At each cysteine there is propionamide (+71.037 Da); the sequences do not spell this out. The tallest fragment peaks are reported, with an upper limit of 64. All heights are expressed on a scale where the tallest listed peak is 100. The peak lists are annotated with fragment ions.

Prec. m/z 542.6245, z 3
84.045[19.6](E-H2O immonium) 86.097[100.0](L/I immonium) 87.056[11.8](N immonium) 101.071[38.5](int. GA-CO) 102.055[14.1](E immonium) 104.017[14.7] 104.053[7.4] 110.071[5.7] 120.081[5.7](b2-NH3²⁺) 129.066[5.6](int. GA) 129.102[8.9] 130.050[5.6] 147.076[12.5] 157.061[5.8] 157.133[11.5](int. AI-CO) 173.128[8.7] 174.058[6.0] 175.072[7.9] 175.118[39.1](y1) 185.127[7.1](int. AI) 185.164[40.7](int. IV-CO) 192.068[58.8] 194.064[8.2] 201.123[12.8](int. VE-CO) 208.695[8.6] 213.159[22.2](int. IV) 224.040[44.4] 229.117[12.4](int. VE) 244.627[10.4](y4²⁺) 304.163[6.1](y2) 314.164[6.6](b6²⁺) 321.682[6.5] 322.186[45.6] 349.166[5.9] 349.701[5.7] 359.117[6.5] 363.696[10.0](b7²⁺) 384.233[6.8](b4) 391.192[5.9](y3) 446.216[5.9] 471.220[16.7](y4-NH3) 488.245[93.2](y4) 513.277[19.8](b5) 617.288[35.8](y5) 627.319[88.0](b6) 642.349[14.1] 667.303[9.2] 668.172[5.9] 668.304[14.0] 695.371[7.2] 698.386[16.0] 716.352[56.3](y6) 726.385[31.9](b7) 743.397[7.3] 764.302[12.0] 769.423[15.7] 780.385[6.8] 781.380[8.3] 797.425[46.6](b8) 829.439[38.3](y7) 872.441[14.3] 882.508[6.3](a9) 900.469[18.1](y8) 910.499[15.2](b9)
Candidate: RVGAENVAIVEPSER
Certainty: near certain
Next best: n/a
Modified residues: none
Elemental formula: C68H116N22O24
Monoisotopic mass: 1624.8533 Da
Precursor error: -1.0 ppm
Cleavages seen: 11 of 14
Taxon: Mus musculus
Precursor neutral mass: 1624.852 Da

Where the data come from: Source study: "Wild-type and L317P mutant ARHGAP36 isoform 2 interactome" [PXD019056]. Source species: Mus musculus. Sample details: strain: NIH-3T3; material: fibroblast cells; treatment: retroviral transduction of ARHGAP36-LAP; time: 24 hours after transduction; medium: DMEM with 10% calf serum; extract: LAP tandem affinity purification (anti-GFP and S-protein beads), on-bead digest. The digestion used trypsin.